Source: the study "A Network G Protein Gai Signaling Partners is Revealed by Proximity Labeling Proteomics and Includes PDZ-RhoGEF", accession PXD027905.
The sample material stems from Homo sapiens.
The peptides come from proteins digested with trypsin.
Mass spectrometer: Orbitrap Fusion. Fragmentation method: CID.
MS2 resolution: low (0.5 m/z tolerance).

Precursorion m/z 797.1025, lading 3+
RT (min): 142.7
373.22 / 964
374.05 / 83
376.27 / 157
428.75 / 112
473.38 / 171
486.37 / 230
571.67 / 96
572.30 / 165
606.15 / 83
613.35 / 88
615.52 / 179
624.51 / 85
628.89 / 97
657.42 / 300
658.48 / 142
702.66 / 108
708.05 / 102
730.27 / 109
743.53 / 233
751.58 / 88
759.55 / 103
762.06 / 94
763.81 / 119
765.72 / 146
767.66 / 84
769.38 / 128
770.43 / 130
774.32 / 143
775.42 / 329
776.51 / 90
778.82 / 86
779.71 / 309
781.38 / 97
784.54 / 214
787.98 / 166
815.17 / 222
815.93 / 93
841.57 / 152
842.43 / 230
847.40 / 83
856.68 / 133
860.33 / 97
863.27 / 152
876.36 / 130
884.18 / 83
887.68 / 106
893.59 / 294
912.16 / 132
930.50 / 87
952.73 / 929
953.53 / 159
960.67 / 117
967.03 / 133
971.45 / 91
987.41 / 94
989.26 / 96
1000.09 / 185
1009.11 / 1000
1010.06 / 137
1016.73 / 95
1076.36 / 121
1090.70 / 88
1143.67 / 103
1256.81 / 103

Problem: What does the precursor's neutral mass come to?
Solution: The calculation (m/z − 1.00728) × 3 returns 2388.286 Da.

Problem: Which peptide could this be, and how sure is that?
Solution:
1) [TMT6plex]-GSVVGNLATDLGFSVQELPTR, near certain, 99%

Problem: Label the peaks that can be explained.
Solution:
m/z 373.22: y3
m/z 374.05: y3 iso1
m/z 473.38: b3
m/z 486.37: y4
m/z 572.30: b4 or b10^2+
m/z 615.52: y5
m/z 628.89: b11^2+
m/z 657.42: b12^2+
m/z 743.53: y6 or b6
m/z 767.66: y14^2+
m/z 815.17: b15-H2O^2+ or y15-H2O^2+
m/z 842.43: y7
m/z 856.68: b7
m/z 952.73: b17^2+
m/z 1143.67: b10
m/z 1256.81: b11